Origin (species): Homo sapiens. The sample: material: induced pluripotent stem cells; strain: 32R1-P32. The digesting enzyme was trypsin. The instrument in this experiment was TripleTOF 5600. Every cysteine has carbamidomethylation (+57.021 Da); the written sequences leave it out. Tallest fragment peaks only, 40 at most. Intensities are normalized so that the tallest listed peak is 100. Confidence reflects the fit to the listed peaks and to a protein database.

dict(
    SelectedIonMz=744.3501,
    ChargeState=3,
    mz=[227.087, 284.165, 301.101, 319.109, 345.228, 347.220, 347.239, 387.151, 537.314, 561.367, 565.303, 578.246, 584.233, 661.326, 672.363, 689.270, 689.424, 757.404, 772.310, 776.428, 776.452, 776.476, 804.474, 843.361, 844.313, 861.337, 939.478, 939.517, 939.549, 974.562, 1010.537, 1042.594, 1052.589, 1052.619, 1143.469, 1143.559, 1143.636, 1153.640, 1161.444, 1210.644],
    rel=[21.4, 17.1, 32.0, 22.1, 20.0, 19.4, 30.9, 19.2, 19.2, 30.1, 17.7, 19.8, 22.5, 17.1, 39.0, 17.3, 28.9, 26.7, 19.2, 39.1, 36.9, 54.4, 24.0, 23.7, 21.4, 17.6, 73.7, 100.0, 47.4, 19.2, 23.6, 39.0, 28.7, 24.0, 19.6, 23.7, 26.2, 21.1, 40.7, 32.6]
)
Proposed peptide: TSEDQQTACGTIYSQTLSIK (strong)
Chemical formula: C92H151N25O37S | Share of listed intensity explained: 32% | Backbone bonds with an ion: 8 of 19 | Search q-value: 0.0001 | Protein: Mitotic checkpoint serine/threonine-protein kinase BUB1 beta (BUB1B, O60566) | Organism: Homo sapiens | Measured neutral mass: 2230.028 Da | Order not shown by the fragments: T1-Q6, T7-C9, T16-K20
Marked peaks:
- y5, 561.37
- y6, 689.42
- y7, 776.45
- y8, 939.52
- y9, 1052.59
- y10, 1153.64
- y11, 1210.64
- b6, 689.27
- b7-H2O, 772.31
- b8-H2O, 843.36
- b11-H2O, 1161.44